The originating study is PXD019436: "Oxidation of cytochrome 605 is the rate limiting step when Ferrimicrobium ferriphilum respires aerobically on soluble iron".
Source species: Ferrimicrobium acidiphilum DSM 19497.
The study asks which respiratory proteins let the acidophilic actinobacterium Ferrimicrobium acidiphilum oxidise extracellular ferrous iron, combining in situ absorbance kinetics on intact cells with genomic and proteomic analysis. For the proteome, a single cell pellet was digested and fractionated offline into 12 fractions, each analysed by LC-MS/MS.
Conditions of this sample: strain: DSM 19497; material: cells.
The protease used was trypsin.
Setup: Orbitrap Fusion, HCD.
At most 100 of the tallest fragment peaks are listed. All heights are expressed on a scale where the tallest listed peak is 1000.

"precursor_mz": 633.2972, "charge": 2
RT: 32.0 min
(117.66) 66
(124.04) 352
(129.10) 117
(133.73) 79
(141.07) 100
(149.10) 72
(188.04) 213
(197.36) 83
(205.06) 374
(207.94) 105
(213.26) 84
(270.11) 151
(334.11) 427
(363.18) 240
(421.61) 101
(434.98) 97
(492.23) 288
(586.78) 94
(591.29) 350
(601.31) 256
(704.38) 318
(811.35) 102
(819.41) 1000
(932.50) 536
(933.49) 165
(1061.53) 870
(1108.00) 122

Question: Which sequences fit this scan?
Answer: GM[Oxidation]EIDLVEGMR, 0.99

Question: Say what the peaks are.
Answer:
| m/z | ion |
|---|---|
| 141.07 | b2-CH4SO |
| 205.06 | b2 |
| 270.11 | b3-CH4SO |
| 334.11 | b3 |
| 363.18 | y3 |
| 492.23 | y4 |
| 591.29 | y5 |
| 704.38 | y6 |
| 819.41 | y7 |
| 932.50 | y8 |
| 1061.53 | y9 |